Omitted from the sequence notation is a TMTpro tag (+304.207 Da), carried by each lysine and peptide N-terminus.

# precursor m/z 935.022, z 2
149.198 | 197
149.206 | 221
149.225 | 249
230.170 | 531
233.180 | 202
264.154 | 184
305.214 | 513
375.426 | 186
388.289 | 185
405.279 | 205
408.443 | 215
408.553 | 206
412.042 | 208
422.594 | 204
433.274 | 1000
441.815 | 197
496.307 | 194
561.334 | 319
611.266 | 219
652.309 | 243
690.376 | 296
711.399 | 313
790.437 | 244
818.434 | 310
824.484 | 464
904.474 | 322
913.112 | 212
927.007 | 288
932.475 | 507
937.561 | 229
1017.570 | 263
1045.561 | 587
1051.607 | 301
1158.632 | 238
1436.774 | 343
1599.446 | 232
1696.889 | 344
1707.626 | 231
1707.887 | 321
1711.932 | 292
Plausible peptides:
1) QQEQNIIN[Ammonia-loss]YK - 75%
Measured neutral mass: 1868.029 Da
Assigned peaks:
mz,ion
433.274,b1+
1045.561,b6+
305.214,cleaved tag
932.475,b5+
824.484,y4+
1436.774,y9+
561.334,b2+
711.399,y3+
818.434,b4+
1051.607,y6+
690.376,b3+
1017.570,a6+
790.437,a4+
937.561,y5+
405.279,a1+

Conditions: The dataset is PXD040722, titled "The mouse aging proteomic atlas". Organism(s): Mus musculus. Conditions of this sample: strain: C57BL/6J; genotype: wild type; mixed in run: ages 6, 15, 24 and 30 months. The peptides come from proteins digested with trypsin. Spectra were acquired on Orbitrap Fusion Lumos.